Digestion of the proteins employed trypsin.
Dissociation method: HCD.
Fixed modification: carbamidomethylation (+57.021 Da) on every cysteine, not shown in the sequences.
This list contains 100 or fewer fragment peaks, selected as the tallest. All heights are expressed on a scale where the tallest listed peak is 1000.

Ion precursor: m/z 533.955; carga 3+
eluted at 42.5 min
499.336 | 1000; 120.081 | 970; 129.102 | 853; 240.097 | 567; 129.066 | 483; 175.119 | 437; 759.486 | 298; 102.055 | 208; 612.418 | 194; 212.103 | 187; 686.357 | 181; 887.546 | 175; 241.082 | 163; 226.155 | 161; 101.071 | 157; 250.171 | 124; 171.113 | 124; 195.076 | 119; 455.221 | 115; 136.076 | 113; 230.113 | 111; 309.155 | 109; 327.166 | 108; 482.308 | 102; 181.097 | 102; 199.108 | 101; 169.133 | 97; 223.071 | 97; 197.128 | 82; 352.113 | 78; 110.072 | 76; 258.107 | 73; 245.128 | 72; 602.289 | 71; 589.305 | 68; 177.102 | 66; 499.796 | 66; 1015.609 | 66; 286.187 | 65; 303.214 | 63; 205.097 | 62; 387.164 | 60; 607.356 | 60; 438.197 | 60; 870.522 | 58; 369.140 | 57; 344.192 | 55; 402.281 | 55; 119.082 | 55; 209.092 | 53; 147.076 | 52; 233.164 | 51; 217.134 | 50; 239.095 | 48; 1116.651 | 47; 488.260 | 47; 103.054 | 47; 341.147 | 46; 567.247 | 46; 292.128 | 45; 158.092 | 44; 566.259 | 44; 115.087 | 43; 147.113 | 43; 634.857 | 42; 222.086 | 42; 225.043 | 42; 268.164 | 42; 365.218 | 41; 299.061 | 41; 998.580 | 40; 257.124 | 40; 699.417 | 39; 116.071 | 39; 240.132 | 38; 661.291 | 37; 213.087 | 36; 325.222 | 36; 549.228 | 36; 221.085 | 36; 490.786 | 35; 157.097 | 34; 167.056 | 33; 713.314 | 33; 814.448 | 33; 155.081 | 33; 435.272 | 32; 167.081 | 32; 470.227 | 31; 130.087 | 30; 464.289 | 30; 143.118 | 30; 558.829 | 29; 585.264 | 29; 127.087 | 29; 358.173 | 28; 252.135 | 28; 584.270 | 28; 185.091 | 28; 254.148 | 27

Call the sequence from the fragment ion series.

At charge 3+, a precursor m/z of 533.955 gives a neutral mass of 1598.843 Da.

Start at 19.018 (water plus a proton) and follow the y series from the C-terminus:
y1 175.119: +156.101 = R
y2 303.214: +128.095 = K
y3 402.281: +99.067 = V
y4 499.336: +97.055 = P
y5 612.418: +113.082 = L/I
y6 759.486: +147.068 = F
y7 887.546: +128.060 = Q
y8 1015.609: +128.063 = Q
y9 1116.651: +101.042 = T
Taking the last y ion from MH+ leaves 483.20 = an unresolved gap

b ions: N-terminus first, starting mass one proton (1.007):
b2 258.107: +257.100 = maybe A + W, or C(+57.02) + P, or E + Q; order not shown
b(n) 713.314: +455.207 = an unresolved gap

Joining the ladders at b 258.107 and y 1116.651: 226.10 = maybe E + P; order not shown

Sequence with mass gaps: [257.100][226.10]TQQFLPVKR. L is written for L/I.

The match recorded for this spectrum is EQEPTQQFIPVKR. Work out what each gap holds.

EQ accounts for the 257.100 gap (calc. 257.101).
EP accounts for the 226.10 gap (calc. 226.095).
Calculated mass 1598.842 Da; observed 1598.843 Da.

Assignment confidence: near certain
Peak annotations: 175.12: y_1 | 303.21: y_2 | 402.28: y_3 | 499.34: y_4 | 250.17: y_4++ | 612.42: y_5 | 759.49: y_6 | 887.55: y_7 | 1015.61: y_8 | 1116.65: y_9 | 558.83: y_9++ | 607.36: y_10++ | 258.11: b_2 | 713.31: b_6 | 158.09: y_1-NH3 | 286.19: y_2-NH3 | 482.31: y_4-NH3 | 870.52: y_7-NH3 | 998.58: y_8-NH3 | 499.80: y_8-NH3++ | 240.10: b_2-H2O | 241.08: b_2-NH3 | 369.14: b_3-H2O | 102.06: a_1 | 230.11: a_2 | 169.13: int(PV-CO) | 171.11: int(PT-CO) | 181.10: int(PT-H2O) | 197.13: int(PV) | 199.11: int(PT) | 257.12: int(QQ) | 309.16: int(PTQ-H2O) | 325.22: int(PVK) | 327.17: int(PTQ) | 358.17: int(TQQ) | 455.22: int(PTQQ) | 602.29: int(PTQQF) | 101.07: imm. Q | 120.08: imm. F